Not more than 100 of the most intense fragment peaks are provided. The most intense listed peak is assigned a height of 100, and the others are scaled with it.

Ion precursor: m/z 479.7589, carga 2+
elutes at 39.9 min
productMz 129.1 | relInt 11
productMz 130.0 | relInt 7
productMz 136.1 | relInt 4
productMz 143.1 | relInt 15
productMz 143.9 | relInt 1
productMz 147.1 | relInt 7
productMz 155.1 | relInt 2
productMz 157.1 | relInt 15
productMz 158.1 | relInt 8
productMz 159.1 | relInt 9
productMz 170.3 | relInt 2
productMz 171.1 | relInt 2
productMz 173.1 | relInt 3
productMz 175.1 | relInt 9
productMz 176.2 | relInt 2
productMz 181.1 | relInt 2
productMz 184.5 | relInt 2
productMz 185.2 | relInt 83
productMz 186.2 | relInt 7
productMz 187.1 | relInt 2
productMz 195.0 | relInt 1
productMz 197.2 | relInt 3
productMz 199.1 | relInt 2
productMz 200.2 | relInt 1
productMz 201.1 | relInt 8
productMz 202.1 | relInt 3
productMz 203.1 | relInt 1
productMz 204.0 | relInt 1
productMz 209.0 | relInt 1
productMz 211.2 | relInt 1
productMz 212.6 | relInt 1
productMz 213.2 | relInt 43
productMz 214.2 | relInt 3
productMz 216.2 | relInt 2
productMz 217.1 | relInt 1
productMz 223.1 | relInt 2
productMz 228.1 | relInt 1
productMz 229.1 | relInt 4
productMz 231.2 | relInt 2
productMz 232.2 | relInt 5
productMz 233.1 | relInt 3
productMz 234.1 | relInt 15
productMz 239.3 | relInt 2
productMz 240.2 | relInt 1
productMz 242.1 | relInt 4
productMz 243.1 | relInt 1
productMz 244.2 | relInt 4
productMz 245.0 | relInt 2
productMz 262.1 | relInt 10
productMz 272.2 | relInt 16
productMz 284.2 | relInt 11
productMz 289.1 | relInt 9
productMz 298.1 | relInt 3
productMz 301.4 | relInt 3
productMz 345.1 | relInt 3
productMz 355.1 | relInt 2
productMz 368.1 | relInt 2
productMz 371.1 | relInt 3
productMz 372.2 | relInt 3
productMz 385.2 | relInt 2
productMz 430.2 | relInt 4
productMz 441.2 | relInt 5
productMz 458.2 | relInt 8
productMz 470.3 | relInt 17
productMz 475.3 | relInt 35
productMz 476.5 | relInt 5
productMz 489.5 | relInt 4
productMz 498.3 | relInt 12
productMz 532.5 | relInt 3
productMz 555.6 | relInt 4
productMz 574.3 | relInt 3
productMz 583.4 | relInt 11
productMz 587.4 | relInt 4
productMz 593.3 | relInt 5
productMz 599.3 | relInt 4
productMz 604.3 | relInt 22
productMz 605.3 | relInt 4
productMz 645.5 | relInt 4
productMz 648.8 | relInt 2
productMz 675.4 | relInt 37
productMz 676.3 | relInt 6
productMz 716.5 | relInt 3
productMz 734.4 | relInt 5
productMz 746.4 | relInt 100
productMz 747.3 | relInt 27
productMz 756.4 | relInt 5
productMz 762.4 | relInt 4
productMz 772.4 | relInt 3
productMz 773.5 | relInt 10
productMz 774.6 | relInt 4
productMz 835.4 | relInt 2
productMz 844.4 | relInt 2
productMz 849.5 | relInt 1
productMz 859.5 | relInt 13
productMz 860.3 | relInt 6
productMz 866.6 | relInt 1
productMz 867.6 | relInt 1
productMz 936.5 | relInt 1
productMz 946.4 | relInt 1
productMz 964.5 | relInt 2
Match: VLAAEWGGR
Confidence: 99%
Calculated mass: 957.5032 Da | Precursor error: +0.0 ppm | Explained intensity: 61% | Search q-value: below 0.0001 | Organism: Mycolicibacterium smegmatis | Stretches of unproven order: none
Peak identities:
157.1 → y1-H2O
159.1 → immonium W
175.1 → y1
185.2 → a2
213.2 → b2
232.2 → y2
272.2 → y3-NH3
284.2 → b3
289.1 → y3
458.2 → y4-NH3
475.3 → y4
587.4 → y5-NH3
604.3 → y5
605.3 → y5 isotope
675.4 → y6
676.3 → y6 isotope
746.4 → y7
747.3 → y7 isotope
756.4 → a8
859.5 → y8
860.3 → y8 isotope

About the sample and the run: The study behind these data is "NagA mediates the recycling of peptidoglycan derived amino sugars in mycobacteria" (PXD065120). Sample source (organism): Mycolicibacterium smegmatis. Sample details: material: whole cells; medium: Middlebrook 7H9; time: mid-exponential phase (OD600 0.8); genotype: wild type. Proteins were cut into peptides with trypsin. What were the spectra measured on? Orbitrap Fusion. Fragment m/z values are accurate only to about 0.5.